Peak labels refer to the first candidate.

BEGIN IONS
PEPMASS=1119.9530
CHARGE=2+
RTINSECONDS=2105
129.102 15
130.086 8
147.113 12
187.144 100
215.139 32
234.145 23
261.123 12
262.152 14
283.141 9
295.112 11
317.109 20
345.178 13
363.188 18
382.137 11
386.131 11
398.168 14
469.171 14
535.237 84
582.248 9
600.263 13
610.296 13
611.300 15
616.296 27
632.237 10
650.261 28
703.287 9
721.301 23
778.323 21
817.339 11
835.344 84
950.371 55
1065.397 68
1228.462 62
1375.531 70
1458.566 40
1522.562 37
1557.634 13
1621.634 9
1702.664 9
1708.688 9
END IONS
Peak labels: 147.113 (y1) | 234.145 (y2) | 363.188 (y3) | 535.237 (y5) | 650.261 (y6) | 721.301 (y7) | 778.323 (y8) | 835.344 (y9) | 950.371 (y10) | 1065.397 (y11) | 1228.462 (y12) | 1375.531 (y13) | 1522.562 (y14) | 1621.634 (y15) | 215.139 (b2) | 129.102 (y1-H2O) | 130.086 (y1-NH3) | 345.178 (y3-H2O) | 703.287 (y7-H2O) | 817.339 (y9-H2O) | 1458.566 (y14-CH4SO) | 1557.634 (y15-CH4SO) | 600.263 (b7-H2O) | 187.144 (a2) | 295.112 (internal M(ox)F) | 317.109 (internal SDGG)
Match: TISDGGSVM(ox)FYDDGGADGDESK, secure
Mods: oxidation on M9 | Chemical formula: C91H135N23O41S | Precursor error: +0.4 ppm | Explained intensity: 83% | Cleavages seen: 15 of 21 | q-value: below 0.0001 | Residues the ladder does not order: T1-I2, S3-S7, G18-D19

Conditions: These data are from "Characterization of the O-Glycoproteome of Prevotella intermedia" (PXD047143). Material from Prevotella intermedia ATCC 25611 = DSM 20706 was analysed. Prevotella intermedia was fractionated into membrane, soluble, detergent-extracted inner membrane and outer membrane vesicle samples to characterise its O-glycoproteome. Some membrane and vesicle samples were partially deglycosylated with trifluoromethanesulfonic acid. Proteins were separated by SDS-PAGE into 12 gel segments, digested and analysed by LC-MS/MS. Enzyme: trypsin. Recorded on Orbitrap Fusion Lumos.